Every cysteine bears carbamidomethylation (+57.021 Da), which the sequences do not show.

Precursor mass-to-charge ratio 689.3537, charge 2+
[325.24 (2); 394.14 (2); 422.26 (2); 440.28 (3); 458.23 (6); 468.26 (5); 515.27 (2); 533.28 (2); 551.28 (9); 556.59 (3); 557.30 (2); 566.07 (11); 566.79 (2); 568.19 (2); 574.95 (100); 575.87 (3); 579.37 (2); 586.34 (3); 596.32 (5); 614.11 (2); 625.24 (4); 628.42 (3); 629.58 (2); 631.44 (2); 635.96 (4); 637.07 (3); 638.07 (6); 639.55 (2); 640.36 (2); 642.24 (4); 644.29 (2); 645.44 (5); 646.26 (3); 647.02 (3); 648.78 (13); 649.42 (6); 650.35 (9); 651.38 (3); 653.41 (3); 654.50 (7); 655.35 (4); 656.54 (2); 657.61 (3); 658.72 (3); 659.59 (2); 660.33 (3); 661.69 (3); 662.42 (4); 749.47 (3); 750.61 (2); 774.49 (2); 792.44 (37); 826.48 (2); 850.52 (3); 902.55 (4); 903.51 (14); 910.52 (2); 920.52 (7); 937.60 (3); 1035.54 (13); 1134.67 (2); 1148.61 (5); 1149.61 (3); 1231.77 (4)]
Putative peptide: KS(+27.99)VDQPVQTGYK (confidence 55%) or (+27.99)-KSVDQPVQTGYK (confidence 15%) or K(+27.99)SVDQPVQTGYK (confidence 15%)
Annotated peaks for the first candidate: y4 (468.26) | y5 +Q (596.32) | y7 +PV (792.44) | y8 +Q (920.52) | y9 +D (1035.54) | y10 +V (1134.67) | b4 (458.23) | b5 +Q (586.34) | b8 +PVQ (910.52) | y5-NH3 (579.37) | y8-H2O (902.55) | y8-NH3 (903.51) | b3-H2O (325.24) | b4-H2O (440.28) | b5-H2O (568.19)

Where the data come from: Protease used: trypsin. Low-resolution MS/MS; allow 0.5 m/z on fragment masses.